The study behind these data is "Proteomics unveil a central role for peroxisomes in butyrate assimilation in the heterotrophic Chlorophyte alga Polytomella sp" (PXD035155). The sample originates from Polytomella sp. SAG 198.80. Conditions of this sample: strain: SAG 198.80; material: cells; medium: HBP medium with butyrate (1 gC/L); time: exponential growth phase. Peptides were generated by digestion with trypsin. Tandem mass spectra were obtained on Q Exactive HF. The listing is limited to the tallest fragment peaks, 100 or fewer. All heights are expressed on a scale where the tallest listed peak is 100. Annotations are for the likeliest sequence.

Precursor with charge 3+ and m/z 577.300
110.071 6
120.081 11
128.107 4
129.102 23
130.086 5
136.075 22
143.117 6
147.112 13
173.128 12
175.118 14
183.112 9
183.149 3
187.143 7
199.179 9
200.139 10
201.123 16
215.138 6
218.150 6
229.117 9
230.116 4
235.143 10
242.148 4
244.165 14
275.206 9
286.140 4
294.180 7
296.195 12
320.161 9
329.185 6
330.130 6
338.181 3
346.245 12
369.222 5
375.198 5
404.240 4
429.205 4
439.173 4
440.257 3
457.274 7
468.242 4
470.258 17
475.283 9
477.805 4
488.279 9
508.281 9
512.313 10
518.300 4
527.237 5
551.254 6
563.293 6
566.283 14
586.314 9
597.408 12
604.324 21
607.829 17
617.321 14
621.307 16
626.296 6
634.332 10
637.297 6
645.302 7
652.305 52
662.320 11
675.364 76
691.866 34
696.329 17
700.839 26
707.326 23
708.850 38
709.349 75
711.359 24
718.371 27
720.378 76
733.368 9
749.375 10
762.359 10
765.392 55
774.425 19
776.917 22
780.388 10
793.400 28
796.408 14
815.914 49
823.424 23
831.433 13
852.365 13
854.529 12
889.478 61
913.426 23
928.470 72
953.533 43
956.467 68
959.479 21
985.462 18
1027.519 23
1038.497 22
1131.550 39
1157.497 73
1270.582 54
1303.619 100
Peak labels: none made
Candidate peptides: no reliable match
Precursor neutral mass: 1728.878 Da